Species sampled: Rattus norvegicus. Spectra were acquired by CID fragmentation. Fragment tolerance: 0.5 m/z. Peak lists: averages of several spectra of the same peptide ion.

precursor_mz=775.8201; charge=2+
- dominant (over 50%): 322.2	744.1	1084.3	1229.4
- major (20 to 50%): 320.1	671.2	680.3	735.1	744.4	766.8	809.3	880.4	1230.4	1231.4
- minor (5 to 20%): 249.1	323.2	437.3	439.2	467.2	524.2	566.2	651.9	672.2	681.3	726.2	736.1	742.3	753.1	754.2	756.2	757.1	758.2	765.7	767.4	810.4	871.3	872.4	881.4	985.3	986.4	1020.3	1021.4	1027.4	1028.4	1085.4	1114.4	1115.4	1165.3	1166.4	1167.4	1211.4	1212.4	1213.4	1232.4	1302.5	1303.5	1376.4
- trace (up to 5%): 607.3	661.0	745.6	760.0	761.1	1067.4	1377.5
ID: Q[-17.0265]HAFGM[+15.9949]AENEDFR
Est. probability: 0.99
Modified residues: cyclisation to pyroglutamate on Q1 and oxidation on M6; Cleavages seen: 11 of 12; Protein: Synapsin-2 (Syn2, Q63537); Protein positions: 188-200; Taxon: Rattus norvegicus; Residues whose order the peaks leave open: Q1-H2
Assigned peaks:
| m/z | ion |
|---|---|
| 322.2 | y(2) |
| 437.3 | y(3) |
| 566.2 | y(4) |
| 680.3 | y(5) |
| 809.3 | y(6) |
| 880.4 | y(7) |
| 1027.4 | y(8) |
| 1084.3 | y(9) |
| 1231.4 | y(10) |
| 1302.5 | y(11) |
| 651.9 | y(11)++ |
| 249.1 | b(2) |
| 320.1 | b(3) |
| 467.2 | b(4) |
| 524.2 | b(5) |
| 671.2 | b(6) |
| 742.3 | b(7) |
| 871.3 | b(8) |
| 985.3 | b(9) |
| 1114.4 | b(10) |
| 1229.4 | b(11) |
| 1376.4 | b(12) |
| 1067.4 | y(9)-NH3 |
| 607.3 | y(10)-H2O++ |
| 1211.4 | b(11)-H2O |
| 1212.4 | b(11)-NH3 |
| 439.2 | a(4) |
| 766.8 | p-H2O++ |
| 672.2 | b(6) iso1 |
| 681.3 | y(5) iso1 |
| 810.4 | y(6) iso1 |
| 872.4 | b(8) iso1 |
| 881.4 | y(7) iso1 |
| 986.4 | b(9) iso1 |
| 1028.4 | y(8) iso1 |
| 1085.4 | y(9) iso1 |
| 1115.4 | b(10) iso1 |
| 1230.4 | b(11) iso1 |
| 1232.4 | y(10) iso1 |
| 1303.5 | y(11) iso1 |
| 1377.5 | b(12) iso1 |